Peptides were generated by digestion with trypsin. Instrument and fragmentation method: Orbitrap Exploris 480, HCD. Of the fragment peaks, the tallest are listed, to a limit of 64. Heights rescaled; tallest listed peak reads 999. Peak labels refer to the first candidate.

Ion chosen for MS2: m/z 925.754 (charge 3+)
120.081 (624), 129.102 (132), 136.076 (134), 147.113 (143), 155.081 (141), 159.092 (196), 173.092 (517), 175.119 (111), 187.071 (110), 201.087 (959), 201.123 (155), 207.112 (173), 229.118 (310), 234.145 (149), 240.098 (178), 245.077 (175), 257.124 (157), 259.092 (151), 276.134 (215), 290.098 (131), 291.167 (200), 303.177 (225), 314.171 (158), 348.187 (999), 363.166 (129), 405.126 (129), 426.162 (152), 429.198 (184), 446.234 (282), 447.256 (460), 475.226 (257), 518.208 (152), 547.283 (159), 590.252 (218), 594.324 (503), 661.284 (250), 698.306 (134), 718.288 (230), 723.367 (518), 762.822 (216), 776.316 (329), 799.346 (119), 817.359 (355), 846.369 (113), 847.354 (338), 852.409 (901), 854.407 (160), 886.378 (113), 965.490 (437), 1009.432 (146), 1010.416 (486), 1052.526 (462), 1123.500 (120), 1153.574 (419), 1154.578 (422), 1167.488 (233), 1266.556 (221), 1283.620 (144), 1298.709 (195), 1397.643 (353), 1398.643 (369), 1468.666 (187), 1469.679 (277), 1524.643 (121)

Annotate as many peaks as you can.
348.187 is y4, 201.087 is b2, 852.409 is y8, 120.081 is imm(F), 723.367 is y7, 173.092 is a2, 594.324 is y6, 1052.526 is y10, 447.256 is y5, 965.490 is y9, 1154.578 is y11 iso1, 1153.574 is y11, 1398.643 is y13 iso1, 817.359 is b8, 1397.643 is y13, 229.118 is internal-LD, 1469.679 is y14 iso1, 475.226 is internal-FQQA, 718.288 is b7, 276.134 is internal-FQ, 291.167 is y3, 1468.666 is y14, 429.198 is b4, 245.077 is internal-DE, 314.171 is b3, 257.124 is internal-QQ, 201.123 is internal-SL, 259.092 is internal-EE, 234.145 is y2, 147.113 is y1, 129.102 is y1-18, 290.098 is internal-DSS, 405.126 is internal-DSSD, 363.166 is internal-SFQ, 799.346 is b8-18, 886.378 is b9-18, 187.071 is internal-AD

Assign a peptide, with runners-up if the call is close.
1. AELDSSDVSFQQADETSLEEFVGGSK	0.99

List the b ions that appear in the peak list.
b2, b3, b4, b7 and b8.

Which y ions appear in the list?
y1, y2, y3, y4, y5, y6, y7, y8, y9, y10, y11, y13 and y14.

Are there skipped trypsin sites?
Missed cleavages: none.